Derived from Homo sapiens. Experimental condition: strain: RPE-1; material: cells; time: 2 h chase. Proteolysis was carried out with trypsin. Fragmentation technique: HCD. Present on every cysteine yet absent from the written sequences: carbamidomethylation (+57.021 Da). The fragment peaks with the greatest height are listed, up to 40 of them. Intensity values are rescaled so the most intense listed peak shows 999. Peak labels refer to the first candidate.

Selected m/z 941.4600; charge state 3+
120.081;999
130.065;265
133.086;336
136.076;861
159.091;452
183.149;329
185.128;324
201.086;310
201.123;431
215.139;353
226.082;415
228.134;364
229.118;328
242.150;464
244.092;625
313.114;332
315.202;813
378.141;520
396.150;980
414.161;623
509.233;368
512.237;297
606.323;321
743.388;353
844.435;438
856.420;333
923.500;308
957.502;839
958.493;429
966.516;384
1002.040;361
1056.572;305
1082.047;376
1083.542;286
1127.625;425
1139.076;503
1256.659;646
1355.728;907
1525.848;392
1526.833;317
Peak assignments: 315.202: y3; 606.323: y6; 743.388: y7; 844.435: y8; 957.502: y9; 1056.572: y10; 1127.625: y11; 1256.659: y12; 1355.728: y13; 1525.848: y15; 966.516: y19²⁺; 1002.040: y20²⁺; 1082.047: y21²⁺; 1139.076: y22²⁺; 244.092: b2; 201.123: y2-NH3; 226.082: b2-H2O; 313.114: b3-H2O; 414.161: b4-H2O; 201.086: int(EA); 215.139: int(TL); 228.134: int(LN); 229.118: int(VE); 242.150: int(AGI); 120.081: F immonium
Leading candidate: ENSTLNCASFTAGIVEAVLTHSGFPAK as its M+1 isotope (prob. 55%); or ENSTLN(deam)CASFTAGIVEAVLTHSGFPAK (prob. 30%)
Protein match: Trafficking protein particle complex subunit 5 (TRAPPC5, Q8IUR0) | Location: 133-159 | Species: Homo sapiens